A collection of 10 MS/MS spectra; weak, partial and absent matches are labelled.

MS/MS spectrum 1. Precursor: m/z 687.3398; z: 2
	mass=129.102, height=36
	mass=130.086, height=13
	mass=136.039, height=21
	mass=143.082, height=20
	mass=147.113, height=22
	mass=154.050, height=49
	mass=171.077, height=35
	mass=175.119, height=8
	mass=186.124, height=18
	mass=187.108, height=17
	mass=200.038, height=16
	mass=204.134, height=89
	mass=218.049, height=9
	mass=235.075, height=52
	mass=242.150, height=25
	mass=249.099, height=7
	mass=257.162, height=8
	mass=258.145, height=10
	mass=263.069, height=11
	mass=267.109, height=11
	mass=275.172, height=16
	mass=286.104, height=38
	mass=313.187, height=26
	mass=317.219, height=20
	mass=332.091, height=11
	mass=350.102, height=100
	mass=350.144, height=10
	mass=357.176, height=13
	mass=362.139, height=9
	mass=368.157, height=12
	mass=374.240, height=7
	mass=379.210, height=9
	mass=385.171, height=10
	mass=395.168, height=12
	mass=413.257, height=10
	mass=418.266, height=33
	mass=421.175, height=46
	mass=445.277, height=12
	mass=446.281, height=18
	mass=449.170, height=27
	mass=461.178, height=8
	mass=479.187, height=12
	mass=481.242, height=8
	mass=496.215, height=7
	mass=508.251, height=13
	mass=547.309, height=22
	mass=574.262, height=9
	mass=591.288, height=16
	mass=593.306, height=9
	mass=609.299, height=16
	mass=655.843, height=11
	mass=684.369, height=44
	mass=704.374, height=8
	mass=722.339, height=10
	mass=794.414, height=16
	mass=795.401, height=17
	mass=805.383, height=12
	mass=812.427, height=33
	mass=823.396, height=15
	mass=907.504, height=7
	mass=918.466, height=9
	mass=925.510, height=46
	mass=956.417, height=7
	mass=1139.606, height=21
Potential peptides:
1. SM[Oxidation]DVIQHETIGK (99%)
Elemental formula: C57H96N16O21S
Precursor mass error: -0.4 ppm
Bond coverage: 10 of 11
Source protein: X-ray repair cross-complementing protein 5 (XRCC5, P13010)
Identified fragments: 350.102 = b3 | 204.134 = y2 | 235.075 = b2 | 925.510 = y8 | 421.175 = a4 | 684.369 = y6 | 286.104 = b3-CH4SO | 129.102 = y1-H2O | 171.077 = b2-CH4SO | 812.427 = y7 | 418.266 = y4 | 449.170 = b4 | 242.150 = internal IQ | 147.113 = y1 | 547.309 = y5 | 1139.606 = y10 | 317.219 = y3 | 186.124 = y2-H2O | 187.108 = y2-NH3 | 795.401 = y7-NH3 | 794.414 = y7-H2O | 508.251 = internal IQHE | 130.086 = y1-NH3 | 395.168 = internal QHE | 368.157 = internal HET | 263.069 = internal M[Oxidation]D | 267.109 = internal HE | 332.091 = b3-H2O | 385.171 = b4-CH4SO | 350.144 = internal HET-H2O | 379.210 = internal IQH | 362.139 = internal M[Oxidation]DV | 481.242 = internal HETI | 956.417 = b8 | 907.504 = y8-H2O | 496.215 = internal QHET | 249.099 = internal HE-H2O

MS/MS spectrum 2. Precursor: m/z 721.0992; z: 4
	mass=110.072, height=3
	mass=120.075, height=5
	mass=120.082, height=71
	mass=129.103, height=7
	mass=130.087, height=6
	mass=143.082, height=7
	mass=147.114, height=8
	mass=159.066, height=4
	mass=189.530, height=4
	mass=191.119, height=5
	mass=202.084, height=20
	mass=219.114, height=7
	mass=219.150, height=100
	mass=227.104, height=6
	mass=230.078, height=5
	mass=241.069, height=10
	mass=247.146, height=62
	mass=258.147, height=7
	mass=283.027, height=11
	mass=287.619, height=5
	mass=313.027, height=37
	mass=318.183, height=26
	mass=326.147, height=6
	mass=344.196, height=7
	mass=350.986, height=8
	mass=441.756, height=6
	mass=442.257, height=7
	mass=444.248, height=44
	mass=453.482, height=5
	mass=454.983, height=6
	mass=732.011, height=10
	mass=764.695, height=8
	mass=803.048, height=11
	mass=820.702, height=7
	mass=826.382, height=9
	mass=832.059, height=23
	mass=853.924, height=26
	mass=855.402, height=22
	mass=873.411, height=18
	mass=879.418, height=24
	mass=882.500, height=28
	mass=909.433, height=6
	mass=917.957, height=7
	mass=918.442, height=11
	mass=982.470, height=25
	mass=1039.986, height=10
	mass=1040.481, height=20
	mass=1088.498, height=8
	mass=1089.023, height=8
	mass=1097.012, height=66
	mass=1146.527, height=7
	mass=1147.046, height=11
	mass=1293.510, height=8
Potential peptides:
1. VFAASNVNDEQDDEAEKHPEVLPAEK (90%)
Elemental formula: C123H189N33O47
Precursor mass error: +9.1 ppm
Bond coverage: 11 of 25
Source protein: RalBP1-associated Eps domain-containing protein 1 (REPS1, Q96D71)
Identified fragments: 219.150 = a2 | 120.082 = F immonium | 1097.012 = y19^2+ | 247.146 = b2 | 444.248 = y4 | 882.500 = y8 | 318.183 = b3 | 853.924 = y15^2+ | 982.470 = y17^2+ | 855.402 = y23^3+ | 1040.481 = y18^2+ iso1 | 202.084 = internal SN | 918.442 = b9 | 1039.986 = y18^2+ | 764.695 = y20^3+ | 1088.498 = y19-NH3^2+ | 147.114 = y1 | 1146.527 = y20^2+ | 258.147 = y2-H2O | 129.103 = y1-H2O | 442.257 = y8^2+ iso1 | 917.957 = y16^2+ | 143.082 = internal AA | 219.114 = internal FA | 909.433 = y16-NH3^2+ | 441.756 = y8^2+ | 227.104 = internal PE | 130.087 = y1-NH3 | 191.119 = internal FA-CO | 230.078 = internal ND | 110.072 = H immonium

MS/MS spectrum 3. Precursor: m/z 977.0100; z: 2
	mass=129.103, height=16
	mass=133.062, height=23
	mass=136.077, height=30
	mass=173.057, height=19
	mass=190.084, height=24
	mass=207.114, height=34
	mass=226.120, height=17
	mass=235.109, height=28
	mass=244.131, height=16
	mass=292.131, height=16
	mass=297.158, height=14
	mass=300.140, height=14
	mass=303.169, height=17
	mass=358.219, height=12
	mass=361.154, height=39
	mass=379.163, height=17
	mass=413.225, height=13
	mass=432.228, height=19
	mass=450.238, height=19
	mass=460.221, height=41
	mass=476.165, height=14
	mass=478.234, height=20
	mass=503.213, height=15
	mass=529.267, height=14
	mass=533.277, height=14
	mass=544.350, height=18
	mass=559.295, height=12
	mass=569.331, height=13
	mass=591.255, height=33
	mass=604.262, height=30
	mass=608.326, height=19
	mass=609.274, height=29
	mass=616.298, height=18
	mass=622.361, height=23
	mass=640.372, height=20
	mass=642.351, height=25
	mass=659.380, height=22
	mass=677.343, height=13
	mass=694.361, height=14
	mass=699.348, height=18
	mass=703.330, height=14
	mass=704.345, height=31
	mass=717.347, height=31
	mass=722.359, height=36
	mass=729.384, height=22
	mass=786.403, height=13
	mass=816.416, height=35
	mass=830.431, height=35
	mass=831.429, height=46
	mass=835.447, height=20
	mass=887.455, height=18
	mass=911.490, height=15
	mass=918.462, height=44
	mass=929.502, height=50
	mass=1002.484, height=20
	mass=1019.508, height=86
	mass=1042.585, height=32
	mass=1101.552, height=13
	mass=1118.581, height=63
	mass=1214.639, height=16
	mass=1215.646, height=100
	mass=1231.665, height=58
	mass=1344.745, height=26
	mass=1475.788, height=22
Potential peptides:
1. AYGSVMILVTSGDDKLLGN (99%)
Elemental formula: C85H141N21O29S
Precursor mass error: +6.6 ppm
Bond coverage: 15 of 18
Source protein: Calcium-activated chloride channel regulator 2 (CLCA2, Q9UQC9)
Identified fragments: 1019.508 = y10 | 1118.581 = y11 | 1231.665 = y12 | 831.429 = y8 | 918.462 = y9 | 460.221 = b5-H2O | 361.154 = b4-H2O | 722.359 = b7 | 207.114 = a2 | 704.345 = b7-H2O | 136.077 = Y immonium | 609.274 = b6 | 235.109 = b2 | 1344.745 = y13 | 642.351 = y6-NH3 | 190.084 = y2 | 133.062 = y1 | 1475.788 = y14 | 659.380 = y6 | 1002.484 = y10-NH3 | 478.234 = b5 | 835.447 = b8 | 450.238 = a5 | 173.057 = y2-NH3 | 544.350 = y5 | 303.169 = y3 | 379.163 = b4 | 292.131 = b3 | 244.131 = internal DK | 1214.639 = y12-NH3 | 694.361 = a7 | 1101.552 = y11-NH3 | 358.219 = internal MIL

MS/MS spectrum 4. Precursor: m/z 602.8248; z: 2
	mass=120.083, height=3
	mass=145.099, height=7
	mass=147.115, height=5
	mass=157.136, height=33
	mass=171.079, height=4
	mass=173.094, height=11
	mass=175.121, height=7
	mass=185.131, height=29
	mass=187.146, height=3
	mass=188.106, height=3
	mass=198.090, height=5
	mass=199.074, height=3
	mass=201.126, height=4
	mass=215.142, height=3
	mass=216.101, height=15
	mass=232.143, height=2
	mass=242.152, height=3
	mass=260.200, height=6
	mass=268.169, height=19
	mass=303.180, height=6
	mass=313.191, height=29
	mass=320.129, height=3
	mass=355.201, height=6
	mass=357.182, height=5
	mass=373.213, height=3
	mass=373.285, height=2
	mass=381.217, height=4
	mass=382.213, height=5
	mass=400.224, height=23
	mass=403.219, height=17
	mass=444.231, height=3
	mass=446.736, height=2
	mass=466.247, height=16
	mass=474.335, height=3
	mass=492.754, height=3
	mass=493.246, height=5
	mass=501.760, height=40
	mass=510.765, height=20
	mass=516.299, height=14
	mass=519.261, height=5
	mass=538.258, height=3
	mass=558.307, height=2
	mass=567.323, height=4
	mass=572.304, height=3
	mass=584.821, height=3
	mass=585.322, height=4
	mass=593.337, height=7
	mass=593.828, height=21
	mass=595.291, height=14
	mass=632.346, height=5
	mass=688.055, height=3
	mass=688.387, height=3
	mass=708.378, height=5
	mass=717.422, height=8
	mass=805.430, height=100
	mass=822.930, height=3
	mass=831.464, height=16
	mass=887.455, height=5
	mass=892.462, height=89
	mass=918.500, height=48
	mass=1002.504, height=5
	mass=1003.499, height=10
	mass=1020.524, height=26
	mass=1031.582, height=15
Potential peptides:
1. ALQSPIEYQR (99%)
Elemental formula: C53H85N15O17
Precursor mass error: +8.5 ppm
Bond coverage: 8 of 9
Identified fragments: 805.430 = y6 | 892.462 = y7 | 501.760 = y8-H2O^2+ | 157.136 = a2 | 313.191 = b3 | 185.131 = b2 | 1020.524 = y8 | 400.224 = b4 | 593.828 = precursor-H2O^2+ | 510.765 = y8^2+ | 403.219 = y6^2+ | 466.247 = y3 | 216.101 = internal QS | 595.291 = y4 | 1003.499 = y8-NH3 | 175.121 = y1 | 593.337 = b6-NH3 | 303.180 = y2 | 382.213 = b4-H2O | 198.090 = internal QS-H2O | 1002.504 = y8-H2O | 708.378 = y5 | 242.152 = internal LQ | 188.106 = internal QS-CO | 558.307 = y9-H2O^2+ | 446.736 = y7^2+

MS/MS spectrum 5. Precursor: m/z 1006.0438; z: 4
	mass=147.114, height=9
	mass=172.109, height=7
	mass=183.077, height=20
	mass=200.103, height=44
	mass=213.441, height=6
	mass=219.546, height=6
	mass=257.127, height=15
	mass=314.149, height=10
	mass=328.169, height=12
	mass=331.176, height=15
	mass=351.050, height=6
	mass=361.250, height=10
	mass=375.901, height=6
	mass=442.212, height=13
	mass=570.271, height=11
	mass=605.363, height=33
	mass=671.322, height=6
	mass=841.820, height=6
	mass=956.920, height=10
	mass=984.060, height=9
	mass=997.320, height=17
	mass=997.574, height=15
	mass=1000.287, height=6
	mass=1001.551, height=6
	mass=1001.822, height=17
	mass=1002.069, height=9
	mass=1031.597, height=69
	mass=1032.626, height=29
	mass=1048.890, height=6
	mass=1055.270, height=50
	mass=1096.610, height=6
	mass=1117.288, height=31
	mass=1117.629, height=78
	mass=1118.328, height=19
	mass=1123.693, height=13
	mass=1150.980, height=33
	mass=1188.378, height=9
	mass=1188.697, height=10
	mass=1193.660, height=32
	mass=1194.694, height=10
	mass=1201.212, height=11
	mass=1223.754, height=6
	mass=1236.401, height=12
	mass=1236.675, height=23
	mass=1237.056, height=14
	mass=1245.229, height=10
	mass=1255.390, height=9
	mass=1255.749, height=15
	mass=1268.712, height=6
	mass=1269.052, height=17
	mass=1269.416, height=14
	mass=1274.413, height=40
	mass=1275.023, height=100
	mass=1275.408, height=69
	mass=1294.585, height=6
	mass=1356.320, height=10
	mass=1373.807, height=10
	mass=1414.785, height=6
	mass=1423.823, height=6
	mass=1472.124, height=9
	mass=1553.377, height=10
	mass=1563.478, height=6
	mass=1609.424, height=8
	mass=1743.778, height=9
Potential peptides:
1. AQGGQQTWAPERPLVGVN[Deamidated]GLDVTSLRPFDLVIPFTIK (75%)
2. AQGGQQTWAPERPLVGVNGLDVTSLRPFDLVIPFTIK as its M+1 isotope (15%)
Source protein: Filamin-A (FLNA, P21333)
Identified fragments (best match): 1117.629 = y30^3+ | 200.103 = b2 | 605.363 = y5 | 1236.675 = y33^3+ | 183.077 = b2-NH3 | 257.127 = b3 | 442.212 = b5 | 570.271 = b6 | 314.149 = b4 | 361.250 = y3 | 147.114 = y1 | 172.109 = a2 | 1001.551 = precursor-H2O^4+ | 671.322 = b7

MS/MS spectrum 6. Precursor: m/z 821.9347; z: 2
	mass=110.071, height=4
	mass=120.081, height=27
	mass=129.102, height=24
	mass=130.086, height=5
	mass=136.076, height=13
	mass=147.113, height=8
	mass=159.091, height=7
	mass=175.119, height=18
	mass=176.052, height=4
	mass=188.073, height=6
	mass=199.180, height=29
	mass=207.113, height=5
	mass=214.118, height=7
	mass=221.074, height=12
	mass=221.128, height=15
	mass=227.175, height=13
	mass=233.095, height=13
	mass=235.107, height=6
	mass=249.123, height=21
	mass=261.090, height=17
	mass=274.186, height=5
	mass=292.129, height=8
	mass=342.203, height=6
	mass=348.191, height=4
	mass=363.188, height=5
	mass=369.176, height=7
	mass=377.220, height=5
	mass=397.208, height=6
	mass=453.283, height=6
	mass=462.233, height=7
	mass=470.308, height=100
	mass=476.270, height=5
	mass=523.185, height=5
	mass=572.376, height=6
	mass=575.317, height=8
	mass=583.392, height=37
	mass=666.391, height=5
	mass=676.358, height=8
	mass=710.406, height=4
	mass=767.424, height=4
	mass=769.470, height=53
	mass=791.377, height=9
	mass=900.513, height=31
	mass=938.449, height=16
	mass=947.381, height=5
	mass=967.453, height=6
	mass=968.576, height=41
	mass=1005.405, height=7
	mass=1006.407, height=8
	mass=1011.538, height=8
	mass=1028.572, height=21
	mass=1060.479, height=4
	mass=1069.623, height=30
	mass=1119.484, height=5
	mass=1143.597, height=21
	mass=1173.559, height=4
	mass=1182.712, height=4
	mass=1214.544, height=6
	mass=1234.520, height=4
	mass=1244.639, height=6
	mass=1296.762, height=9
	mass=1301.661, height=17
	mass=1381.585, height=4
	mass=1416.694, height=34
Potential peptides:
1. ILDGTDQMWLPVVR (99%)
Elemental formula: C74H119N19O21S
Precursor mass error: -0.0 ppm
Bond coverage: 11 of 13
Source protein: Phosphoglycerate mutase 2 (PGAM2, P15259)
Identified fragments: 470.308 = y4 | 769.470 = y6 | 583.392 = y5 | 1416.694 = y12 | 900.513 = y7 | 199.180 = a2 | 1028.572 = y8 | 1143.597 = y9 | 175.119 = y1 | 1301.661 = y11 | 227.175 = b2 | 1011.538 = y8-NH3 | 159.091 = W immonium | 1244.639 = y10 | 453.283 = y4-NH3 | 342.203 = b3 | 274.186 = y2 | 1060.479 = b9 | 1173.559 = b10

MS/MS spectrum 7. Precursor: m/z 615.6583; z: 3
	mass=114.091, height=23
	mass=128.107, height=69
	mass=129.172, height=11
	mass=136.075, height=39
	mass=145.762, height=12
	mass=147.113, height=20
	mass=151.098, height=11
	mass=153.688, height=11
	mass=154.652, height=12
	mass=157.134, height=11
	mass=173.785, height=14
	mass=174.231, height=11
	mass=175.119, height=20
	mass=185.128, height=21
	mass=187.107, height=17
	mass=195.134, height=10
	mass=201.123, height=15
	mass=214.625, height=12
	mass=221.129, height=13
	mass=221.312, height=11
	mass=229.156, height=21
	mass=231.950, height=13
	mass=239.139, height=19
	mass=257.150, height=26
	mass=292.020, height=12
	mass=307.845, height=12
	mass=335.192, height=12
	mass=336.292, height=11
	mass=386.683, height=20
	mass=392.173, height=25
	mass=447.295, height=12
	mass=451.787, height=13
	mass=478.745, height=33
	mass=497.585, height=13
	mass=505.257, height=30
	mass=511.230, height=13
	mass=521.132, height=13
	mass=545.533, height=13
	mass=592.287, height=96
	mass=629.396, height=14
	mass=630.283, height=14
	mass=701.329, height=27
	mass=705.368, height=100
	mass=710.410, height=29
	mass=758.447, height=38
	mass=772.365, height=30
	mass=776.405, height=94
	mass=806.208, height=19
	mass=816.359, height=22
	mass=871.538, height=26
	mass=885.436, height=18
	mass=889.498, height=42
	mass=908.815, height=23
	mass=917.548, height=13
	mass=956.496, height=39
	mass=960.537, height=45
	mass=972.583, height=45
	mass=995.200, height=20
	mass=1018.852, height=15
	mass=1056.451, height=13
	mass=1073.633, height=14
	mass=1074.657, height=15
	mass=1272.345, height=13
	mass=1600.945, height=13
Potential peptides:
1. SGSGGVGQAAIAIALSLGC[Carbamidomethyl]R (99%)
Elemental formula: C76H133N25O26S
Precursor mass error: -2.4 ppm
Bond coverage: 11 of 19
Source protein: Fatty acid synthase (FASN, P49327)
Identified fragments: 705.368 = y6 | 592.287 = y5 | 776.405 = y7 | 960.537 = y9 | 889.498 = y8 | 956.496 = b12 | 505.257 = y4 | 772.365 = b10 | 701.329 = b9 | 392.173 = y3 | 175.119 = y1 | 885.436 = b11 | 630.283 = b8 | 1073.633 = y10

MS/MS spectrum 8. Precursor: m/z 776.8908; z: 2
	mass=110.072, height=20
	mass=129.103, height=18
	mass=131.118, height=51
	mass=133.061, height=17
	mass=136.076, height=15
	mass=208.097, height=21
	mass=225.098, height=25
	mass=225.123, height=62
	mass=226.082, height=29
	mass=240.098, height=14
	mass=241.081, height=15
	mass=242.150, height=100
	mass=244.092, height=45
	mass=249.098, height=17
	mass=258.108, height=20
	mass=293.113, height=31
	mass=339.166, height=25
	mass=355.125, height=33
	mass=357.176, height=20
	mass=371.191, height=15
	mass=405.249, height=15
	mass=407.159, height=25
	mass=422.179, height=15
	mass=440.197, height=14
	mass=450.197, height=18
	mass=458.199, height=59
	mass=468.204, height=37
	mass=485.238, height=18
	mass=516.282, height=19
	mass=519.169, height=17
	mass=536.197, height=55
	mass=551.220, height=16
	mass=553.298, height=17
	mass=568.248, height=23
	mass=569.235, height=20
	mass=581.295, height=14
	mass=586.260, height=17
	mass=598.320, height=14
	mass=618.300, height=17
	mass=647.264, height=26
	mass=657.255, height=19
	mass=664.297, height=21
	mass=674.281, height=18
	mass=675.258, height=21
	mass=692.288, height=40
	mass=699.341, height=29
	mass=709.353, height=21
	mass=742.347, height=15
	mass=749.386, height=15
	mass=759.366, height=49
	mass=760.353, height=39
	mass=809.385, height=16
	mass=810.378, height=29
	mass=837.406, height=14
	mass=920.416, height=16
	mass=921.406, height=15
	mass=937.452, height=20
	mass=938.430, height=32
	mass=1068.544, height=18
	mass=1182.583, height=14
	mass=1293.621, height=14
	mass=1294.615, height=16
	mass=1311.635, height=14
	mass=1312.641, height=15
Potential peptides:
1. LQENLQQLQHSTN (99%)
Elemental formula: C64H105N21O24
Precursor mass error: +1.9 ppm
Bond coverage: 8 of 12
Source protein: Syntaxin-12 (STX12, Q86Y82)
Identified fragments: 242.150 = b2 | 225.123 = b2-NH3 | 458.199 = y4 | 244.092 = internal EN | 468.204 = b4-NH3 | 938.430 = y8-NH3 | 810.378 = y7-NH3 | 699.341 = y6 | 226.082 = internal EN-H2O | 339.166 = internal ENL-H2O | 225.098 = internal HS | 568.248 = y5-H2O | 709.353 = b6-NH3 | 569.235 = y5-NH3 | 110.072 = H immonium | 937.452 = y8-H2O | 258.108 = internal QE | 357.176 = internal ENL | 1068.544 = y9 | 485.238 = b4 | 586.260 = y5 | 133.061 = y1 | 1294.615 = y11-NH3 | 809.385 = y7-H2O | 371.191 = b3 | 1312.641 = y11 iso1 | 1182.583 = y10 | 1311.635 = y11 | 240.098 = internal QE-H2O | 581.295 = b5-NH3 | 1293.621 = y11-H2O | 837.406 = b7-NH3 | 598.320 = b5

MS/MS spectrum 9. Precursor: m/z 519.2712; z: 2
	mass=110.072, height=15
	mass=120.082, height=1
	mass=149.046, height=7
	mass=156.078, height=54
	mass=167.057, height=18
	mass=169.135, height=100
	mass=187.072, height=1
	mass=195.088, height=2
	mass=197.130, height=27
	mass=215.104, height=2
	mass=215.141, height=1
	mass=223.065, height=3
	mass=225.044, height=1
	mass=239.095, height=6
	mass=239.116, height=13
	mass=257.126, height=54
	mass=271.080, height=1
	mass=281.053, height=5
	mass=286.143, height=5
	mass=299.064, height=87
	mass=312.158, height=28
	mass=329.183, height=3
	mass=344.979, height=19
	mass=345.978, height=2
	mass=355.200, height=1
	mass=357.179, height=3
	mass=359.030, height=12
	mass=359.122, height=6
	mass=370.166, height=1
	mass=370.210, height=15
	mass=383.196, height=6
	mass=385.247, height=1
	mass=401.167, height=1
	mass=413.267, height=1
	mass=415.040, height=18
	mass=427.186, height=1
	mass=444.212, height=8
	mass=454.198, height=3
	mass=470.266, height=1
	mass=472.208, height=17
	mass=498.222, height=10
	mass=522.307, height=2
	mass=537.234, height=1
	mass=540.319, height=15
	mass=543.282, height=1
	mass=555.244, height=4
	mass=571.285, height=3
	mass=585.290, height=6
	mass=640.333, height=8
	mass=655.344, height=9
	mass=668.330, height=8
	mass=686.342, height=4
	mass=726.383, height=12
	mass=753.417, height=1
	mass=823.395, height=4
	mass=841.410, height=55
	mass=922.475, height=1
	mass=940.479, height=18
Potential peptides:
1. PVDADGLITH (99%)
Elemental formula: C45H72N12O16
Precursor mass error: +8.6 ppm
Bond coverage: 9 of 9
Source protein: RalBP1-associated Eps domain-containing protein 1 (REPS1, Q96D71)
Identified fragments: 169.135 = a2 | 841.410 = y8 | 257.126 = y2 | 156.078 = y1 | 312.158 = b3 | 197.130 = b2 | 940.479 = y9 | 110.072 = H immonium | 540.319 = y5 | 370.210 = y3 | 239.116 = y2-H2O | 726.383 = y7 | 498.222 = b5 | 655.344 = y6 | 640.333 = a7 | 668.330 = b7 | 383.196 = b4 | 359.122 = internal DADG | 286.143 = internal VDA | 823.395 = y8-H2O | 555.244 = b6 | 357.179 = internal ADGL | 215.104 = internal VD | 522.307 = y5-H2O | 215.141 = internal IT | 355.200 = a4 | 385.247 = internal GLIT | 537.234 = b6-H2O | 401.167 = internal VDAD | 922.475 = y9-H2O | 187.072 = internal DA

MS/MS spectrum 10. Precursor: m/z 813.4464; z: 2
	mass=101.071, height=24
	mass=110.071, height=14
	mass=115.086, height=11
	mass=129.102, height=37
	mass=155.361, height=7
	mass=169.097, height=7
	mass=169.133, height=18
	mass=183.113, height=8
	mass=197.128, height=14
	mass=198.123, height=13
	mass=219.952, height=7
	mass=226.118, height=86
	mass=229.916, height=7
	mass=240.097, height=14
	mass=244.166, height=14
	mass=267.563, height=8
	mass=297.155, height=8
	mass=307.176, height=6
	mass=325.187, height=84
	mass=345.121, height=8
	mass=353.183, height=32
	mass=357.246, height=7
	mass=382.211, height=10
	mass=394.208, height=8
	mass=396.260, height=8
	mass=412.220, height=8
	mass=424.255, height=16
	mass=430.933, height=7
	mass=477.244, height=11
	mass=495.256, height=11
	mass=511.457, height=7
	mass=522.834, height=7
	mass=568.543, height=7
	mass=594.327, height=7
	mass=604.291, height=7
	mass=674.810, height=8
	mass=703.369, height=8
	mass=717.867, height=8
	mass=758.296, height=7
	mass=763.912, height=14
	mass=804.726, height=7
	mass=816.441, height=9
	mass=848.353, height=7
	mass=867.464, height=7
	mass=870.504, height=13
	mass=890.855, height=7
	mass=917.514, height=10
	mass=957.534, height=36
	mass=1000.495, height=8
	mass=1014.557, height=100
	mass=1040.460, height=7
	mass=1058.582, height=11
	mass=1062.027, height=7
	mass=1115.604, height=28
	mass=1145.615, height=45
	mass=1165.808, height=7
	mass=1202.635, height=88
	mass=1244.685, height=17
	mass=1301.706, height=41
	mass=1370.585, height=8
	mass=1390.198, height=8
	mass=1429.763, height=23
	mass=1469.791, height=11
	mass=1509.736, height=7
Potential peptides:
1. VPQVSTPTLVEVSRN (99%)
Elemental formula: C70H120N20O24
Precursor mass error: -0.1 ppm
Bond coverage: 7 of 14
Source protein: Albumin (ALB, P02768)
Identified fragments: 1014.557 = y9 | 1202.635 = y11 | 226.118 = internal PQ | 325.187 = b3 | 1301.706 = y12 | 1115.604 = y10 | 101.071 = Q immonium | 1429.763 = y13 | 169.133 = a2 | 424.255 = b4 | 197.128 = b2 | 763.912 = y14^2+ | 198.123 = internal PQ-CO | 396.260 = a4 | 703.369 = y6 | 412.220 = internal PQVS | 594.327 = b6-H2O | 307.176 = b3-H2O

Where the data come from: The sample was prepared from Homo sapiens. The fragments were produced by HCD.